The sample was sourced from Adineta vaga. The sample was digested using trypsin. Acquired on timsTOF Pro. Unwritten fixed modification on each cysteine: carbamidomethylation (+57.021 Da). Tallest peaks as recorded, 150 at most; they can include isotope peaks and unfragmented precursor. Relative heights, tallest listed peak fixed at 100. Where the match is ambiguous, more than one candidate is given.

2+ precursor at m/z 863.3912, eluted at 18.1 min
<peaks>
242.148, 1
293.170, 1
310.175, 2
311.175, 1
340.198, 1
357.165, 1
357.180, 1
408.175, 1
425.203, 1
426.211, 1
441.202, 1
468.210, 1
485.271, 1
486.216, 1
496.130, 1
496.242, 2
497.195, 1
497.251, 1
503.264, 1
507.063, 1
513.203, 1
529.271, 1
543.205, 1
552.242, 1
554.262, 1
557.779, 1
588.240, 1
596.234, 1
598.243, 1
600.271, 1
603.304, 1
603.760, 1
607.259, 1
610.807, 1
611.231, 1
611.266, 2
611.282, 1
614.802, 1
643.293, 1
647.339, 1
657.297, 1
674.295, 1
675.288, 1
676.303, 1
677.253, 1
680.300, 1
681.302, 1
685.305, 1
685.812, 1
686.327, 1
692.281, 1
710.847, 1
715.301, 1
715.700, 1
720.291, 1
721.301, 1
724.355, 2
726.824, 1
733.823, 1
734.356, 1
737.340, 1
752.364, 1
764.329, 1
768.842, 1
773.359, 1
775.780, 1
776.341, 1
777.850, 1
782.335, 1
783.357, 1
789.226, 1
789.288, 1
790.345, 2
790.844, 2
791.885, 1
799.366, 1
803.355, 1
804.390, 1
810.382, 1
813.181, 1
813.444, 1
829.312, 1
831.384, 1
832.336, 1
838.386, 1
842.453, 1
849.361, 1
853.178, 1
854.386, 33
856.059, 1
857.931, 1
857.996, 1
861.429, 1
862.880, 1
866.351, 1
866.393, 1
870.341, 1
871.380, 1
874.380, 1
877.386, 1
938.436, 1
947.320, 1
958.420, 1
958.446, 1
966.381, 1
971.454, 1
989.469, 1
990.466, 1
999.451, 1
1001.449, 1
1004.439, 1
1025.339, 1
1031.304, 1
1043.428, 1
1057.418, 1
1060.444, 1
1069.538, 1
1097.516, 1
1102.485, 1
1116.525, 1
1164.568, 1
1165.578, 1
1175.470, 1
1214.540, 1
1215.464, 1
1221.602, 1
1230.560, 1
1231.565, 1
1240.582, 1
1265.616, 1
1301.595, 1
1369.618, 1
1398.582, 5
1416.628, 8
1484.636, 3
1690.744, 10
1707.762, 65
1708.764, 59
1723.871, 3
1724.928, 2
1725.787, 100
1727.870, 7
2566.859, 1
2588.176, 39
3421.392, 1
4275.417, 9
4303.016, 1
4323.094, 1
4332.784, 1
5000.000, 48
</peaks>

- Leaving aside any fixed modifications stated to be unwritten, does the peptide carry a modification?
  No, there is none to report.

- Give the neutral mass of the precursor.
  1724.768 Da = 2 × (m/z − 1.00728).

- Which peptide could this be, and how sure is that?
    QLDENHQHLDADYK (confidence 0.99)

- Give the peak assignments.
  p 1725.787
p-H2O^2 854.386
b_12 1416.628
b_12-H2O 1398.582
y_12 1484.636
b_13^2 790.345
y_6 724.355
y_4 496.242
y_5 611.266
b_13^2 isotope 790.844
y_2 310.175
b_10 1230.560
y_8 989.469
b_3 357.180
y_13^2 799.366
b_11 1301.595
y_3-NH3 408.175
y_8 isotope 990.466
y_3 425.203
y_11-H2O^2 676.303
b_6-NH3 720.291
y_10 1240.582
b_10 isotope 1231.565
b_4-H2O 468.210
y_7 861.429
b_4 486.216
b_10-NH3^2 607.259
y_11^2 isotope 685.812
y_12-H2O^2 733.823
y_11^2 685.305
y_3 isotope 426.211
y_11 1369.618
b_9-H2O 1097.516
y_8-H2O 971.454
b_5 600.271
b_2 242.148

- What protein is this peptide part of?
  inositol-1,4-bisphosphate 1-phosphatase (EDS130_LOCUS3803, A0A813RDG5, Adineta ricciae), residues 149 to 162 (other genes whose proteins hold it: 2).

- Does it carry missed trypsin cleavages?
  None present.

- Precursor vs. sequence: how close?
  The calculated m/z equals 863.3950; accordingly, the error equals -4.4 ppm.